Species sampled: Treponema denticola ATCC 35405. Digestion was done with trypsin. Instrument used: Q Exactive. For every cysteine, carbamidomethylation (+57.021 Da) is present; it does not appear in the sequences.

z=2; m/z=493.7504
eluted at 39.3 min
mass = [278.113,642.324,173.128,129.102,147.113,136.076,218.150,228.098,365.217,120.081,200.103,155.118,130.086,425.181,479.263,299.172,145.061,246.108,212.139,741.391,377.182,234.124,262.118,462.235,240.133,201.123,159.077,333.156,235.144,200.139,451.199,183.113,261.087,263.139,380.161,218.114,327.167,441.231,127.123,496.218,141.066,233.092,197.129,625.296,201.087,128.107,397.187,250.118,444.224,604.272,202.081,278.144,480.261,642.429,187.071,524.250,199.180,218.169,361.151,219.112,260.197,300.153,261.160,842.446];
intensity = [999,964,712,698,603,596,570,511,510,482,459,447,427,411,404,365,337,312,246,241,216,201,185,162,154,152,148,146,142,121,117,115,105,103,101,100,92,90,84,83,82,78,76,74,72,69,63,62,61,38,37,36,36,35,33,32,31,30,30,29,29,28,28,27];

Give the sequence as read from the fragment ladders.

The 2+ precursor ion, m/z 493.7504, has neutral mass 985.486 Da.

y-ion ladder, read starting at the C-terminus, from H2O plus a proton (19.018):
y1 147.113: +128.095 = K
y2 218.150: +71.037 = A
y3 365.217: +147.067 = F
y4 479.263: +114.046 = N
y5 642.324: +163.061 = Y
y6 741.391: +99.067 = V
y7 842.446: +101.055 = T
Difference between MH+ and the last y ion: 144.05 = a gap that may be G + S (this step gives no order)

Stepping through the b ions from the N-terminus, beginning from a proton (1.007):
b2 145.061: +144.054 = a gap that may be G + S (this step gives no order)
b3 246.108: +101.047 = T

Result: [144.054 Da]TVYNFAK, incomplete where a mass is shown.

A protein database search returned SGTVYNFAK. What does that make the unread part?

144.054: SG, 144.053 by calculation
Its calculated mass is 985.487 Da, and the precursor gives 985.486.

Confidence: 0.99
Interpreted peaks:
- 120.08: imm F
- 129.10: y1-H2O+
- 130.09: y1-NH3+
- 136.08: imm Y
- 141.07: internal GT-H2O
- 145.06: b2+
- 147.11: y1+
- 159.08: internal GT
- 200.14: y2-H2O+
- 201.12: y2-NH3+
- 218.11: a3+
- 218.15: y2+
- 219.11: internal FA
- 228.10: b3-H2O+
- 234.12: internal NF-CO
- 235.14: internal VY-CO
- 240.13: y4++
- 246.11: b3+
- 250.12: internal YN-CO
- 262.12: internal NF
- 263.14: internal VY
- 278.11: internal YN
- 327.17: b4-H2O+
- 333.16: internal NFA
- 365.22: y3+
- 377.18: internal VYN
- 425.18: internal YNF
- 441.23: y8-H2O++
- 462.24: y4-NH3+
- 479.26: y4+
- 496.22: internal YNFA
- 524.25: internal VYNF
- 604.27: b6-H2O+
- 625.30: y5-NH3+
- 642.32: y5+
- 741.39: y6+
- 842.45: y7+